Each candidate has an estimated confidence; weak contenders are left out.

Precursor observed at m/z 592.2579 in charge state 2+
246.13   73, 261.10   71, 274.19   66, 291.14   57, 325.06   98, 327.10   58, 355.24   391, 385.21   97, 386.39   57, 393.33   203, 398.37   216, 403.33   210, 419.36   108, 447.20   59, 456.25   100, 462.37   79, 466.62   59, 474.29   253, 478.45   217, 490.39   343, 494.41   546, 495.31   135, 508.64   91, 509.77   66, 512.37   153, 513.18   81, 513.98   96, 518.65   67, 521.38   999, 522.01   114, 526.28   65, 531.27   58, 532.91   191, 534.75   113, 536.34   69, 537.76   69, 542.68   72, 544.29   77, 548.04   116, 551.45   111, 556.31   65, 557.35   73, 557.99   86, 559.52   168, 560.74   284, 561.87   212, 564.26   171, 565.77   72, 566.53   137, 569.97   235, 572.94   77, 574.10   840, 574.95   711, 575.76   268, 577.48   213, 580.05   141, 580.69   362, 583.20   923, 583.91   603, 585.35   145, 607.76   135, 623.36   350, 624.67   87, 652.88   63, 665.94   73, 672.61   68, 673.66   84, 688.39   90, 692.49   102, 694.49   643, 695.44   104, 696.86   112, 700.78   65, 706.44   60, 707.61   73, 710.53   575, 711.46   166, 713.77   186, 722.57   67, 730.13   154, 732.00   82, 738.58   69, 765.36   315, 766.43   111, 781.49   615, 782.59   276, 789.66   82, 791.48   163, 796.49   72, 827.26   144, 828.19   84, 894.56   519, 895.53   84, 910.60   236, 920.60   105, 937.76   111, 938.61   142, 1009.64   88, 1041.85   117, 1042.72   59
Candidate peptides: {"AAMEASETM[Oxidation]AR": "99%"}
Calculated mass: 1182.5009 Da | Intensity explained: 32% | Neutral mass: 1182.501 Da | Order not fixed by the main ion series: none
Peaks accounted for: {"b3+": 274.19, "b4-H2O+": 385.21, "y3+": 393.33, "b4+": 403.33, "b5+": 474.29, "y4+": 494.41, "y4+ 13C": 495.31, "y9++": 521.38, "parent-H2O++": 583.20, "y5+": 623.36, "y6+": 710.53, "y6+ 13C": 711.46, "y7+": 781.49, "y7+ 13C": 782.59, "b8+": 791.48, "y8+": 910.60, "b9+": 938.61, "b10+": 1009.64}

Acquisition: The sample derives from Selaginella moellendorffii. Sample details: run type: fraction series; material: green tissue; extract: native protein extract, size exclusion chromatography; fraction: SEC fraction 33. Cleaved with trypsin. The instrument used was Orbitrap Fusion Lumos. Expect fragment mass errors of up to 0.5 m/z.